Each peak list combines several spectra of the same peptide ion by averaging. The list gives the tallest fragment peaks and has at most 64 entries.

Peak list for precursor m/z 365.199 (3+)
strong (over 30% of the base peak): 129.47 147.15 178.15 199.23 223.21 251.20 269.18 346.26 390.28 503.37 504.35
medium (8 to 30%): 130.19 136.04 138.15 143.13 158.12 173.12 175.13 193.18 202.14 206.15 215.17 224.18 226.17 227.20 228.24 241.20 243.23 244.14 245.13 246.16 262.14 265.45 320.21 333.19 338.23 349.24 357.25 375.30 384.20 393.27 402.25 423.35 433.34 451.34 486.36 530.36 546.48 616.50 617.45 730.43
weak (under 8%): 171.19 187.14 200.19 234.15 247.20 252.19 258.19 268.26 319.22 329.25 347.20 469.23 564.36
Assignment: HIISLHMDK
Probability correct: 99%
Chemical formula: C48H80N14O13S
Calculated monoisotopic mass: 1092.5750 Da
Order not fixed by the main ion series: H1-I2
Assignments: 147.15 (y1) | 223.21 (a2) | 226.17 (b4(2+)) | 245.13 (y2-NH3) | 251.20 (b2) | 262.14 (y2) | 346.26 (b3-H2O) | 393.27 (y3) | 433.34 (b4-H2O) | 451.34 (b4) | 530.36 (y4) | 564.36 (b5) | 730.43 (y6)

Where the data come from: Sample from Zea mays. Fragmentation by HCD. Low-resolution MS/MS; allow 0.5 m/z on fragment masses.